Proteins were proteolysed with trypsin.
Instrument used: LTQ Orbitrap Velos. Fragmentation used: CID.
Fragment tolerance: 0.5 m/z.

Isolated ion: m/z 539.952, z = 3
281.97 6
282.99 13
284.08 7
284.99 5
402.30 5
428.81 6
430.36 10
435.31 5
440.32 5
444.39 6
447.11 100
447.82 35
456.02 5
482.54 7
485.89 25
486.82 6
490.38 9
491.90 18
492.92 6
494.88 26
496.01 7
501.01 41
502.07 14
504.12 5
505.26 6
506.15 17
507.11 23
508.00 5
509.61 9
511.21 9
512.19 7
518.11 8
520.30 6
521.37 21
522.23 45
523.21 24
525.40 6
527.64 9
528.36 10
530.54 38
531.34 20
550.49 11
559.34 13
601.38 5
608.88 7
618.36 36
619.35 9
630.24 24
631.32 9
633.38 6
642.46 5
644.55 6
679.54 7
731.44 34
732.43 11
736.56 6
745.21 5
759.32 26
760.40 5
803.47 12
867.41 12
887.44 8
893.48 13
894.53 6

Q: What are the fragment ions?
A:
y4 402.30
y5 531.34
y6 618.36
y7 731.44
y8²⁺ 430.36
y9²⁺ 494.88
y10²⁺ 559.34
b5 630.24
b6 759.32
b7 887.44
b7²⁺ 444.39
b8²⁺ 501.01
b13²⁺ 736.56
y10-H2O²⁺ 550.49
y6 iso1 619.35
b5 iso1 631.32
y7 iso1 732.43
b6 iso1 760.40

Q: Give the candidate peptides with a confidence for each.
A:
1. TRQDEEKISEALAK [near certain]

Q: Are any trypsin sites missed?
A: The sequence shows 2: after R2 and K7.

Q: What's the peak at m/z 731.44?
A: At m/z 731.44 the ion is y7, which denotes the last 7 residues (ISEALAK), charge 1+.

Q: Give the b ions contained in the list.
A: b5, b6, b7, b8 and b13.

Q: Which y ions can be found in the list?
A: y4, y5, y6, y7, y8, y9 and y10.